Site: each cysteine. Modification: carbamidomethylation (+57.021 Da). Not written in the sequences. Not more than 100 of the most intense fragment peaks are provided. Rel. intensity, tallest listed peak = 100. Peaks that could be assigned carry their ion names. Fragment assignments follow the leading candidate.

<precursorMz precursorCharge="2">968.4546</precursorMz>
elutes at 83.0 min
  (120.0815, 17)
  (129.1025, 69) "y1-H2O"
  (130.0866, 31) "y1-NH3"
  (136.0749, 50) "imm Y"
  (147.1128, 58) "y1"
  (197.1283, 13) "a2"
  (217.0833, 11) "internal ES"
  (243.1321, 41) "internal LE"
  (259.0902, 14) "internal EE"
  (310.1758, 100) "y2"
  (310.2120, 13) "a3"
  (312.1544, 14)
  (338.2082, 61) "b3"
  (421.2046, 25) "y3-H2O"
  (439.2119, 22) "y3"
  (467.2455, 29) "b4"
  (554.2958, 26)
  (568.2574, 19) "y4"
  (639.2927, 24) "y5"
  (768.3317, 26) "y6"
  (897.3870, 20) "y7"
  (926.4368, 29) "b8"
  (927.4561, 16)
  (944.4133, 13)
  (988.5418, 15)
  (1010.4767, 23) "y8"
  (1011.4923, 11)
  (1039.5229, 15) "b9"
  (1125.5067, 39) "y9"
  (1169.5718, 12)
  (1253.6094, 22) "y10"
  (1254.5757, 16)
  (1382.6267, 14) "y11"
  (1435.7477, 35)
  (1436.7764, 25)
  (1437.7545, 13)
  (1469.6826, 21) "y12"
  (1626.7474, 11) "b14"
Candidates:
- (pyro)-QILESEKDLEEAEEYK - secure, 99%
Modifications: cyclisation to pyroglutamate on the N-terminus
Formula: C84H130N18O34
Monoisotopic mass: 1934.8997 Da
Mass error: -2.6 ppm
Matched intensity: 79%
Backbone bonds with an ion: 13 of 15
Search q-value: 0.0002
Measured neutral mass: 1934.895 Da
Residues whose order the peaks leave open: Q1-L3

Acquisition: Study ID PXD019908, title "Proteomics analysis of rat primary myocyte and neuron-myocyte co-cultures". The origin of the sample is Rattus norvegicus. Recorded for this sample: material: neonatal cardiomyocyte and sympathetic neuron co-culture cells; treatment: co-culture with sympathetic stellate neurons. Digested with trypsin. Instrument for these spectra: Q Exactive.